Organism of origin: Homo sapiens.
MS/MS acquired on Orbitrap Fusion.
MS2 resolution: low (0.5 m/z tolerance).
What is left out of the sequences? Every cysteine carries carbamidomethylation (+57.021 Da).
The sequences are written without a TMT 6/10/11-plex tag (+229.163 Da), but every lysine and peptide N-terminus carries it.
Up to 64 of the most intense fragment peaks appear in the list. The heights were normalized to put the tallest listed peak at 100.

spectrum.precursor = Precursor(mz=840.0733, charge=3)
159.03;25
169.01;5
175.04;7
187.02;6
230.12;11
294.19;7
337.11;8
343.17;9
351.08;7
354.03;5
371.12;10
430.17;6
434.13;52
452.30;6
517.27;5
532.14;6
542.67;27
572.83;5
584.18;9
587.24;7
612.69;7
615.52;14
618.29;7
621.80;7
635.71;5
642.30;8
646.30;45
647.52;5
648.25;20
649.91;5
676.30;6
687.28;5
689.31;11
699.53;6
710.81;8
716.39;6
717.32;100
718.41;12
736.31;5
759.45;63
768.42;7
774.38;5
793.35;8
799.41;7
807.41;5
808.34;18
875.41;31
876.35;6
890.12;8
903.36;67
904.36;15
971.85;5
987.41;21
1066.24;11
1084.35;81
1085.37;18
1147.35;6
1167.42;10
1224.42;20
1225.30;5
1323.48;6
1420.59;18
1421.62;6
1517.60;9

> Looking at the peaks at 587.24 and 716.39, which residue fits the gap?
The residue mass of glutamate (E) is 129.04, which matches the gap of 129.15.

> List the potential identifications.
ISSEAWPPVGT[+79.9663]PPSSESEPVR 99%

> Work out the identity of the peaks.
159.03 is imm W, 175.04 is y1, 294.19 is y5^2+, 343.17 is b1, 371.12 is y3, 430.17 is b2, 517.27 is b3, 542.67 is y10^2+, 584.18 is y11-98^2+, 587.24 is y5, 612.69 is y12-98^2+, 646.30 is b4, 689.31 is a5, 710.81 is y14-98^2+, 716.39 is y6, 717.32 is b5, 718.41 is b5 M+1, 759.45 is y15-98^2+ or y14^2+, 799.41 is y15-18^2+, 808.34 is y15^2+, 875.41 is a6, 903.36 is b6, 904.36 is b6 M+1, 987.41 is y9, 1084.35 is y10, 1085.37 is y10 M+1, 1167.42 is y11-98, 1224.42 is y12-98, 1225.30 is y12-98 M+1, 1420.59 is y14-98, 1517.60 is y15-98

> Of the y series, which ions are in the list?
y1, y3, y5, y6, y9, y10 and y15.